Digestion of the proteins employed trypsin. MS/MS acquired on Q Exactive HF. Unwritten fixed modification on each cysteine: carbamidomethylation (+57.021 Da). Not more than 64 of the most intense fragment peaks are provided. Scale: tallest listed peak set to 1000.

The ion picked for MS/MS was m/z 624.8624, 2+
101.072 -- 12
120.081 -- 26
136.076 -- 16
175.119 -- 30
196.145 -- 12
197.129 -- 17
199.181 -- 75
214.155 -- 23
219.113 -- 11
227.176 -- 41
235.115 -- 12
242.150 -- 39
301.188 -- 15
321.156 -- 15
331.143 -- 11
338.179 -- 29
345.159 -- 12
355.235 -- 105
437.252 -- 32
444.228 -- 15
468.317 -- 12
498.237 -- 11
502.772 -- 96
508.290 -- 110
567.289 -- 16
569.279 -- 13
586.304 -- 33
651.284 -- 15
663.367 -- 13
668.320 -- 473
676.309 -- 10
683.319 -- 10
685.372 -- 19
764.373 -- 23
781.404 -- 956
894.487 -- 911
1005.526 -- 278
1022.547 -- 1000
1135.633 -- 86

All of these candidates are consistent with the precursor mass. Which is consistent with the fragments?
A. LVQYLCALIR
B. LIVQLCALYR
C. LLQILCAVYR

Candidate C. Series b and y, matched ions: 2 for A, 5 for B and 12 for C.

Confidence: confident
Identified fragments: y1 175.119; y2 338.179; y3 437.252; y4 508.290; y5 668.320; y6 781.404; y7 894.487; y8 1022.547; y9 1135.633; b2 227.176; b3 355.235; b4 468.317; y2-17 321.156; y6-17 764.373; y8-17 1005.526; a2 199.181; int(LQ-28) 214.155; int(LQ) 242.150; int(CAV) 331.143; int(LCA) 345.159; int(LCAV) 444.228; imm. Q 101.072; imm. Y 136.076